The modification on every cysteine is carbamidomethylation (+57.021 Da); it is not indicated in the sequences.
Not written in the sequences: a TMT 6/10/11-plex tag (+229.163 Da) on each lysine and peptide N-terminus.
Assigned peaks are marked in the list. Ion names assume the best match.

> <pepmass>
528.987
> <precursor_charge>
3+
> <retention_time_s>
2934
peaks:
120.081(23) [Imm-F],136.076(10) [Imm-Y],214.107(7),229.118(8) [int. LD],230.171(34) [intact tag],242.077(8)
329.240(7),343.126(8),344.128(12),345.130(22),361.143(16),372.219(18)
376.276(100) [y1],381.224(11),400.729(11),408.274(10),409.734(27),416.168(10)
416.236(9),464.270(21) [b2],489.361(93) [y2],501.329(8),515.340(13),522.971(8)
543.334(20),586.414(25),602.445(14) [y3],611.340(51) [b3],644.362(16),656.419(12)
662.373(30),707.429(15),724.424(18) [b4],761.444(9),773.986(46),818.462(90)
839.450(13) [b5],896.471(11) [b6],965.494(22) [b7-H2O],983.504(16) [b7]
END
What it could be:
#1 AYFLDGSLLK, 99%
Modifications: only the fixed ones
Formula: C70[13C]8H123N13[15N]2O19
Calculated monoisotopic mass: 1583.9329 Da
Matched intensity: 48%
Observed mass: 1583.939 Da
Order not shown by the fragments: A1-Y2

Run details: Sample source (organism): Rattus norvegicus. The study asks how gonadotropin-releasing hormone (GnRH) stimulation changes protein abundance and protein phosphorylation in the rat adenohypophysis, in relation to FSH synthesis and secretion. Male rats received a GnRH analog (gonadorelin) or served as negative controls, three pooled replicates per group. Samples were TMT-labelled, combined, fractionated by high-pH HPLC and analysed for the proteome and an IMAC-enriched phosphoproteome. Recorded for this sample: material: adenohypophysis; multiplexed conditions: negative control and GnRH (gonadorelin) treated. Digestion protease: trypsin. Fragmentation was carried out by HCD, with Q Exactive HF as the instrument.